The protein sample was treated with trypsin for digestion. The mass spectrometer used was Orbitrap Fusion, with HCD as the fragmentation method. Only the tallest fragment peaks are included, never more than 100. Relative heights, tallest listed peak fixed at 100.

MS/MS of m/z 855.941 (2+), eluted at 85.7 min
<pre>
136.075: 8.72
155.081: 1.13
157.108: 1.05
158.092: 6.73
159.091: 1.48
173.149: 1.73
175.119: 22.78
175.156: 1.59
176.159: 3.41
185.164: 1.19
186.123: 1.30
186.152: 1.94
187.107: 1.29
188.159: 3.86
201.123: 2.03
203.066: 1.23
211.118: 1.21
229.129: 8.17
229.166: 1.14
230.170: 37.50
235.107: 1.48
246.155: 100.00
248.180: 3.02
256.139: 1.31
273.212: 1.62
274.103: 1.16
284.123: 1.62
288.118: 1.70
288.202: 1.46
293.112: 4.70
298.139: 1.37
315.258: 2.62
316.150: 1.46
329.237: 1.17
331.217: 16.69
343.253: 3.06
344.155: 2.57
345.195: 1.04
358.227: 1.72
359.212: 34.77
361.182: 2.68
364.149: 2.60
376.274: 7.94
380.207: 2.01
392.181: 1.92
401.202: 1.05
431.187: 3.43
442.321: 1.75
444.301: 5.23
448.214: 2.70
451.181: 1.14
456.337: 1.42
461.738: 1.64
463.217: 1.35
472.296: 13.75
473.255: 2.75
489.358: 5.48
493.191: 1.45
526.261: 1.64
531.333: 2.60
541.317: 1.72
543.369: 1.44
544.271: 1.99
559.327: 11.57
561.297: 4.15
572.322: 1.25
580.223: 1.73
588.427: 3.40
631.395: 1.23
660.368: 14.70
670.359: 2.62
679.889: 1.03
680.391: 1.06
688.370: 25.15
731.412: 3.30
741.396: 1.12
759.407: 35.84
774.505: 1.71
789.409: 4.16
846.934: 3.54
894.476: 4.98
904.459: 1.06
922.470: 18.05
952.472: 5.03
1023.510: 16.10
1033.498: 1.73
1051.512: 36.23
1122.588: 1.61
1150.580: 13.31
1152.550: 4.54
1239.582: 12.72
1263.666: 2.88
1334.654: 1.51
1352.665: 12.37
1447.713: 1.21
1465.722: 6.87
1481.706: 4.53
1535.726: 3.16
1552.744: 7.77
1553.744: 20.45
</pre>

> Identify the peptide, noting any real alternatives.
[TMT6plex]-ELSEAYEVLSDAR
Conf.: 0.99

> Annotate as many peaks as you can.
175.12,y1
246.16,y2
361.18,y3
448.21,y4
561.30,y5
660.37,y6
789.41,y7
952.47,y8
1023.51,y9
1152.55,y10
1239.58,y11
1352.67,y12
359.21,b1
472.30,b2
559.33,b3
688.37,b4
759.41,b5
922.47,b6
1051.51,b7
1150.58,b8
1263.67,b9
1465.72,b11
157.11,y1-H2O
158.09,y1-NH3
229.13,y2-NH3
344.16,y3-NH3
431.19,y4-NH3
544.27,y5-NH3
1334.65,y12-H2O
541.32,b3-H2O
670.36,b4-H2O
741.40,b5-H2O
904.46,b6-H2O
1033.50,b7-H2O
1447.71,b11-H2O
331.22,a1
444.30,a2
531.33,a3
731.41,a5
894.48,a6
1122.59,a8
846.93,p-H2O^2
201.12,int LS
203.07,int SD
235.11,int AY
274.10,int SDA
288.12,int SEA
293.11,int YE
298.14,int LSD-H2O
316.15,int LSD
364.15,int EAY
392.18,int YEV
401.20,int LSEA
451.18,int SEAY
463.22,int AYEV
493.19,int EAYE
136.08,imm. Y
230.17,cleaved tag

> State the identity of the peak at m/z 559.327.
The signal at m/z 559.327 corresponds to b3, namely the first 3 residues (ELS), charge 1+.

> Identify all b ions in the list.
b1, b2, b3, b4, b5, b6, b7, b8, b9 and b11.

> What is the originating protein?
Mrj, isoform E (mrj, A8DYF7), residues 48 to 60.